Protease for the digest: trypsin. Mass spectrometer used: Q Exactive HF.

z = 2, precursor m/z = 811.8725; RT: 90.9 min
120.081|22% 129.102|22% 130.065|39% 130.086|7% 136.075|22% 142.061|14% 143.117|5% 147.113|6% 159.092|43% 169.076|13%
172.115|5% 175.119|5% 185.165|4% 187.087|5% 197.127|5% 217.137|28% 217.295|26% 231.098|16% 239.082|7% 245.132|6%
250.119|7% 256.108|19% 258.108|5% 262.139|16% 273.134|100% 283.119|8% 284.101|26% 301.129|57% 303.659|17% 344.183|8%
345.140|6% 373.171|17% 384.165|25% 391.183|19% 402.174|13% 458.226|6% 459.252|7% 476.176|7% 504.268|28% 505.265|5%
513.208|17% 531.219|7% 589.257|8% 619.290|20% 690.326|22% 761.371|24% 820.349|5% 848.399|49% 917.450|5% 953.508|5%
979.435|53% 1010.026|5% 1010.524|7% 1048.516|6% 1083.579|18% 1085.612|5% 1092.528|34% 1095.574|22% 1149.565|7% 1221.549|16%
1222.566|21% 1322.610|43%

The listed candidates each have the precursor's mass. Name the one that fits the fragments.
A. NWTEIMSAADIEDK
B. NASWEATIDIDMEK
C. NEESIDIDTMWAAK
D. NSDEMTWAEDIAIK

Chosen: A (NWTEIMSAADIEDK).

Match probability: 99%
Assigned peaks:
  147.113 y1
  262.139 y2
  391.183 y3
  504.268 y4
  619.290 y5
  690.326 y6
  761.371 y7
  848.399 y8
  979.435 y9
  1092.528 y10
  1221.549 y11
  1322.610 y12
  301.129 b2
  402.174 b3
  531.219 b4
  129.102 y1-H2O
  130.086 y1-NH3
  373.171 y3-H2O
  283.119 b2-H2O
  284.101 b2-NH3
  384.165 b3-H2O
  513.208 b4-H2O
  273.134 a2
  217.137 int. IM-CO
  231.098 int. TE
  245.132 int. IM
  258.108 int. AAD
  344.183 int. TEI
  345.140 int. SAAD
  159.092 Imm-W